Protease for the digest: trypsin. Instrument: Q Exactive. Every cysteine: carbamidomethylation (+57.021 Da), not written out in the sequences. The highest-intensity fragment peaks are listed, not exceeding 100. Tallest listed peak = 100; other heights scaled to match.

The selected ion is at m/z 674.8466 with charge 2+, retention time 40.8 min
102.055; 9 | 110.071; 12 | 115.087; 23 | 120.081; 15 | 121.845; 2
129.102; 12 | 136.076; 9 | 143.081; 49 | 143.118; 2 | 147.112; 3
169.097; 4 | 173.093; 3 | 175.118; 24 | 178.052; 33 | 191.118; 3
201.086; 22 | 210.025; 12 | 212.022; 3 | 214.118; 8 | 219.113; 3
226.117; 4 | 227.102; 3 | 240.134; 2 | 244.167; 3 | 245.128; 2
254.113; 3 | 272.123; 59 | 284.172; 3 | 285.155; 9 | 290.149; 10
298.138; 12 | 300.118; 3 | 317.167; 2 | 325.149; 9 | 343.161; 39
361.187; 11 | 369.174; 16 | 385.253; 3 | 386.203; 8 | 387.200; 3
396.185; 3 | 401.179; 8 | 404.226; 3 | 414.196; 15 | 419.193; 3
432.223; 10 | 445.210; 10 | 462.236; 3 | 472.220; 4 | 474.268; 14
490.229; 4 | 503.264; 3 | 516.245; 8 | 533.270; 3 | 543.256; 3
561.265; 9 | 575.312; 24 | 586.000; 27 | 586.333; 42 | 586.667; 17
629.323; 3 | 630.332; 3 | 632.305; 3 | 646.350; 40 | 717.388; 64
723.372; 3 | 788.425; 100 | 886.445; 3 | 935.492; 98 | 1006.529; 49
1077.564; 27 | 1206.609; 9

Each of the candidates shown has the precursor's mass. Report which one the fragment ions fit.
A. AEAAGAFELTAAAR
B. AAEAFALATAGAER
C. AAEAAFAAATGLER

(C)

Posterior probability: 0.99
Fragment ions: 102.06: immonium E | 115.09: a2 | 120.08: immonium F | 143.08: b2 | 173.09: internal AT | 175.12: y1 | 191.12: internal AF-CO | 201.09: internal AE | 214.12: internal AAA | 219.11: internal AF | 254.11: b3-H2O | 272.12: b3 | 290.15: internal AAF | 325.15: b4-H2O | 343.16: b4 | 361.19: internal AAFA | 386.20: y8-NH3^2 | 396.19: b5-H2O | 414.20: b5 | 419.19: internal EAAF | 474.27: y4 | 533.27: a6 | 543.26: b6-H2O | 561.27: b6 | 575.31: y5 | 629.32: y6-NH3 | 632.31: b7 | 646.35: y6 | 717.39: y7 | 788.43: y8 | 935.49: y9 | 1006.53: y10 | 1077.56: y11 | 1206.61: y12